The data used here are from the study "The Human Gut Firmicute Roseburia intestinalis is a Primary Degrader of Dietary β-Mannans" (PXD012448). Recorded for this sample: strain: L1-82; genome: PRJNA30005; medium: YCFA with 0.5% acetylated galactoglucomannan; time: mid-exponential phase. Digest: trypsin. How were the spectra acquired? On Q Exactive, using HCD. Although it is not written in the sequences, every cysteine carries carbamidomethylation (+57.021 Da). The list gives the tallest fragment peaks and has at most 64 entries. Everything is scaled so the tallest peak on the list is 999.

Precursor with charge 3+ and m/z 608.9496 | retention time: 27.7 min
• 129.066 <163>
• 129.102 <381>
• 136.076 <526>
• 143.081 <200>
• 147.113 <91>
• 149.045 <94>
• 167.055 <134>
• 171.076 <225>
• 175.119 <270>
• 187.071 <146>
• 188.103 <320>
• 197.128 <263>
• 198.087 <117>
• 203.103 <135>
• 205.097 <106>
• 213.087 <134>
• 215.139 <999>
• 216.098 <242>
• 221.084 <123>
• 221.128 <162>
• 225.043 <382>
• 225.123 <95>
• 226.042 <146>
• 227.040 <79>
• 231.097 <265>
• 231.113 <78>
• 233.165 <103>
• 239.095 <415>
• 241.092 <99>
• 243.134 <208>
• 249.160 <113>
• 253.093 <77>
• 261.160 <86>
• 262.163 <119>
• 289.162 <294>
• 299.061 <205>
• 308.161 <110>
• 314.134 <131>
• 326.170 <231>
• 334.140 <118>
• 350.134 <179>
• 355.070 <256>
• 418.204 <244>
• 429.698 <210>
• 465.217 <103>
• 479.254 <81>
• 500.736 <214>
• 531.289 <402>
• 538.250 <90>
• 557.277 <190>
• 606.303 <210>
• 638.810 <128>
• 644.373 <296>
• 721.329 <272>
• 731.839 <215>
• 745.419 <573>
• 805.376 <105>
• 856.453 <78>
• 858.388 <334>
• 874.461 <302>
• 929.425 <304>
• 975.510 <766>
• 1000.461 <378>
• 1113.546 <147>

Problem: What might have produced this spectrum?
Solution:
1) NTFGEYLAAHDMTQAR: very strong, 99%

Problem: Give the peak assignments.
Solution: y1 at 175.12, y5 at 606.30, y6 at 721.33, y7 at 858.39, y7(2+) at 429.70, y8 at 929.43, y8(2+) at 465.22, y9 at 1000.46, y9(2+) at 500.74, y10 at 1113.55, y10(2+) at 557.28, y11(2+) at 638.81, y13(2+) at 731.84, y14(2+) at 805.38, b2 at 216.10, b2-H2O at 198.09, a2 at 188.10, internal FGE at 334.14, internal GEY at 350.13, imm Y at 136.08